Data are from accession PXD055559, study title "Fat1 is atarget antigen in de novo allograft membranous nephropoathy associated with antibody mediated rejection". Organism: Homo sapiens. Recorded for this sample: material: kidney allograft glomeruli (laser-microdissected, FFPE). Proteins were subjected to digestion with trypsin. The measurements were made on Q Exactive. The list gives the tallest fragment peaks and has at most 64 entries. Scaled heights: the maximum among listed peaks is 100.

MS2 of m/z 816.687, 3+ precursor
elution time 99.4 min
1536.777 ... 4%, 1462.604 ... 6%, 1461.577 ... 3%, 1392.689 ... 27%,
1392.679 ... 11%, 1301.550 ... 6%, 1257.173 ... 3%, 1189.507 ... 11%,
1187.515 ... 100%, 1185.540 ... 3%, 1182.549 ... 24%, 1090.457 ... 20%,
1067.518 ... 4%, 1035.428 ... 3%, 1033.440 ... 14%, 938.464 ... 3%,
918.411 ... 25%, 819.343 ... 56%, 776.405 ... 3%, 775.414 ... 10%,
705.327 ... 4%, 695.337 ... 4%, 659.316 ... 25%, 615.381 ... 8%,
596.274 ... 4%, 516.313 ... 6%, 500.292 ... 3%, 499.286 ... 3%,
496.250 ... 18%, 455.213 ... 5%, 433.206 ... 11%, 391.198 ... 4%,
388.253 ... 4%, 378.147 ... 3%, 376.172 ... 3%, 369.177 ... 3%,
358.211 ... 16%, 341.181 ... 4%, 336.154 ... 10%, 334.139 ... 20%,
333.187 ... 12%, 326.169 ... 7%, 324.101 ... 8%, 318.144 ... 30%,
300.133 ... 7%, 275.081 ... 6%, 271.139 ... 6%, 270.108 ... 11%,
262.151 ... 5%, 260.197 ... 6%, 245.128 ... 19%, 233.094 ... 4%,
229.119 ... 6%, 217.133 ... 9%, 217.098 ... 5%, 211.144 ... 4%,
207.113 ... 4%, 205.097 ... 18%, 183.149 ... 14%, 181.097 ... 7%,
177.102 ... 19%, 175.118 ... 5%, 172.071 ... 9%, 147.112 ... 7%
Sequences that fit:
* FSTMPFLYC(+57.02)NPGDVC(+57.02)YYASR, 99%
Calculated monoisotopic mass: 2447.0385 Da | Cleavages seen: 13 of 19 | Protein: Collagen alpha-2(IV) chain (COL4A2, P08572) | Measured neutral mass: 2447.039 Da | Order not shown by the fragments: F1-T3, M4-Y8
What each peak is:
mz,ion
175.12,y1
207.11,a2
217.10,b2-H2O
217.13,int(PF-CO)
233.09,int(TM)
245.13,int(PF)
262.15,y2
270.11,int(PGD)
275.08,int(C(+57.02)N)
318.14,b3-H2O
324.10,int(YC(+57.02))
333.19,y3
336.15,b3
358.21,int(PFL)
369.18,int(PGDV)
496.25,y4
659.32,y5
819.34,y6
918.41,y7
1033.44,y8
1090.46,y9
1187.52,y10
1301.55,y11
1461.58,y12